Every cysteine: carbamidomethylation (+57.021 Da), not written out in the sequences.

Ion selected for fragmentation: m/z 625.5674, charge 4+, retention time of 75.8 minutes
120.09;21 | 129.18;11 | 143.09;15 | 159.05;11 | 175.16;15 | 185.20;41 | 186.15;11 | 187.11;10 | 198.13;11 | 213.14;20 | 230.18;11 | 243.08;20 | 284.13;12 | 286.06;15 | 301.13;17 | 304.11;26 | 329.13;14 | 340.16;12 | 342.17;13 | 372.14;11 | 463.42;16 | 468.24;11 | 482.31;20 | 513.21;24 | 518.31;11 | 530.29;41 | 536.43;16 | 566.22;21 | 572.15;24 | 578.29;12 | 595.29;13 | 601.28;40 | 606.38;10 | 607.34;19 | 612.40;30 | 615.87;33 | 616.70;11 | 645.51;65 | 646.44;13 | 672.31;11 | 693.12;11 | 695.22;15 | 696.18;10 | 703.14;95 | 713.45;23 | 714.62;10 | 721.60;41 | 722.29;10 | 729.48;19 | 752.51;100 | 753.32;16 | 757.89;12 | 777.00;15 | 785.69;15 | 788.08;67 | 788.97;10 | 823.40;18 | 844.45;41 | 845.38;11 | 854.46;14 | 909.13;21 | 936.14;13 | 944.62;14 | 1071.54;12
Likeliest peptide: VLADNVAGNAAVDFANIDKAPEER - very strong, 99%
Mods: none | Chemical formula: C107H171N31O38 | Theoretical neutral mass: 2498.2401 Da | Error: +0.1 ppm | Share of listed intensity explained: 58% | Bond coverage: 16 of 23 | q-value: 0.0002
Peak labels:
120.09;21 = F immonium | 129.18;11 = ? | 143.09;15 = ? | 159.05;11 = ? | 175.16;15 = y1 | 185.20;41 = a2 | 186.15;11 = ? | 187.11;10 = ? | 198.13;11 = ? | 213.14;20 = b2 | 230.18;11 = ? | 243.08;20 = ? | 284.13;12 = b3 | 286.06;15 = ? | 301.13;17 = y5(2+) | 304.11;26 = y2 | 329.13;14 = ? | 340.16;12 = ? | 342.17;13 = ? | 372.14;11 = ? | 463.42;16 = ? | 468.24;11 = ? | 482.31;20 = ? | 513.21;24 = b5 or y4-NH3 | 518.31;11 = ? | 530.29;41 = y4 | 536.43;16 = y9(2+) | 566.22;21 = ? | 572.15;24 = ? | 578.29;12 = ? | 595.29;13 = b6-NH3 | 601.28;40 = y5 | 606.38;10 = ? | 607.34;19 = ? | 612.40;30 = b6 | 615.87;33 = ? | 616.70;11 = ? | 645.51;65 = y11(2+) | 646.44;13 = ? | 672.31;11 = ? | 693.12;11 = ? | 695.22;15 = ? | 696.18;10 = ? | 703.14;95 = y12(2+) | 713.45;23 = ? | 714.62;10 = ? | 721.60;41 = ? | 722.29;10 = ? | 729.48;19 = y6 | 752.51;100 = y13(2+) | 753.32;16 = ? | 757.89;12 = ? | 777.00;15 = ? | 785.69;15 = ? | 788.08;67 = y14(2+) | 788.97;10 = ? | 823.40;18 = y15(2+) | 844.45;41 = y7 | 845.38;11 = y7 isotope | 854.46;14 = b9 | 909.13;21 = y17(2+) | 936.14;13 = ? | 944.62;14 = y18(2+) | 1071.54;12 = y9

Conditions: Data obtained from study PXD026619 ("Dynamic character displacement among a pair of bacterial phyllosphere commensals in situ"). The study covers Rhizobium sp. Leaf68 and Sphingomonas sp. Leaf257. For digestion, trypsin was used. Peptides were fragmented with HCD and the spectra were recorded on Orbitrap Fusion. Fragment masses are of low resolution, good to about 0.5 m/z.